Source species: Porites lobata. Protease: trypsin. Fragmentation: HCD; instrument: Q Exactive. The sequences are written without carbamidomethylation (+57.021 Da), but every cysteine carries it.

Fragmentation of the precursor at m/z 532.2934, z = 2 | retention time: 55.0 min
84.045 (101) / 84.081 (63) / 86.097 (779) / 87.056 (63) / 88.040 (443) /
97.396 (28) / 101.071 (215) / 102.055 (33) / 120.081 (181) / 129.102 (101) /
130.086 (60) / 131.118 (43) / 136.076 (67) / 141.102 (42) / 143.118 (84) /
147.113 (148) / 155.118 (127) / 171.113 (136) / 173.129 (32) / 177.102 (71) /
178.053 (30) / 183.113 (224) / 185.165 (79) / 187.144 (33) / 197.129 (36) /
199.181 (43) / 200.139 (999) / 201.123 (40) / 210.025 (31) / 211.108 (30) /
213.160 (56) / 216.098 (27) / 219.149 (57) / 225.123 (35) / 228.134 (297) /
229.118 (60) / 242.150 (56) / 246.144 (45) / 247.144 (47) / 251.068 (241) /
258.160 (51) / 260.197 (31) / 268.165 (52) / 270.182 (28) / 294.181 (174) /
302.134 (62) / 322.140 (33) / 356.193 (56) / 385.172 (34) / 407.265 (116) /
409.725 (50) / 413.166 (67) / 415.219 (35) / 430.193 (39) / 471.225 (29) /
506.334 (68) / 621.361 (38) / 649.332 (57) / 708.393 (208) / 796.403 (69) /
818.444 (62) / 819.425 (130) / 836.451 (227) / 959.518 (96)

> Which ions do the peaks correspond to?
147.11 y1
294.18 y2
407.27 y3
506.33 y4
621.36 y5
708.39 y6
836.45 y7
228.13 b2
356.19 b3
129.10 y1-18
130.09 y1-17
818.44 y7-18
819.43 y7-17
409.73 y7-18(2+)
211.11 b2-17
87.06 a1
200.14 a2
185.17 VL-28 internal
213.16 VL internal
216.10 QS internal
242.15 LQ internal
302.13 SDV internal
415.22 SDVL internal
430.19 QSDV internal
84.05 imm Q-17
84.08 imm K-17
86.10 imm L/I
88.04 imm D
101.07 imm Q
120.08 imm F

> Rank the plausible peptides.
NLQSDVLFK
Assignment confidence: confident, 99%

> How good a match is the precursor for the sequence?
The expected m/z is 532.2928, making the error +1.2 ppm.

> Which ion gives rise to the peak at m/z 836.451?
The signal at m/z 836.451 corresponds to y7, namely the last 7 residues (QSDVLFK), charge 1+.

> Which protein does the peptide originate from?
Beta/gamma crystallin 'Greek key' domain-containing protein (PLOB_00038349, A0ABN8P776), residues 23 to 31 (shared; other genes: 1).